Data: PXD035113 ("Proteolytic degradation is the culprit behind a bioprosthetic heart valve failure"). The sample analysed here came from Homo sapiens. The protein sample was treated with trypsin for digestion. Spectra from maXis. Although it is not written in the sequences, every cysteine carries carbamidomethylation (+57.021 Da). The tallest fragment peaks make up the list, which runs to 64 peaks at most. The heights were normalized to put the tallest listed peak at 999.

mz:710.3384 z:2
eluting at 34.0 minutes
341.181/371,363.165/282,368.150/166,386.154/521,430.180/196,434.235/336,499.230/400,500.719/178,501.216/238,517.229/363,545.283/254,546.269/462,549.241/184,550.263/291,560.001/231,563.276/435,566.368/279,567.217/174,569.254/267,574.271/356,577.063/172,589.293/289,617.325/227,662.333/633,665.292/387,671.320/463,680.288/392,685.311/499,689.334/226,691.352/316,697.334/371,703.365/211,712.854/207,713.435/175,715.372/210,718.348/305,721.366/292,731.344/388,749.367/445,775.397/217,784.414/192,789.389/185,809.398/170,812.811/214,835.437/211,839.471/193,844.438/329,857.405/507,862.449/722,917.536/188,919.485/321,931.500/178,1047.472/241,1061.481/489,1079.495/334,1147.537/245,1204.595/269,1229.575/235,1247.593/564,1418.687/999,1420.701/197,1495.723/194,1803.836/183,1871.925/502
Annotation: 341.181: y(4), 501.216: y(5), 671.320: y(7), 857.405: y(8), 563.276: b(5), 749.367: b(6), 862.449: b(7), 919.485: b(8), 1079.495: b(9), 1247.593: b(11), 731.344: b(6)-18, 844.438: b(7)-18, 1061.481: b(9)-18, 1229.575: b(11)-18, 721.366: a(6), 363.165: internal AQY, 386.154: internal GCPA
Putative IDs:
1) SIAQYWLGCPAPG (confident)
Mods: only the fixed ones
Mass error: -2.1 ppm
Cleavages seen: 6 of 12
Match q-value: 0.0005
Organism: Homo sapiens
Observed mass: 1418.662 Da
Cleavage: one end was not made by the enzyme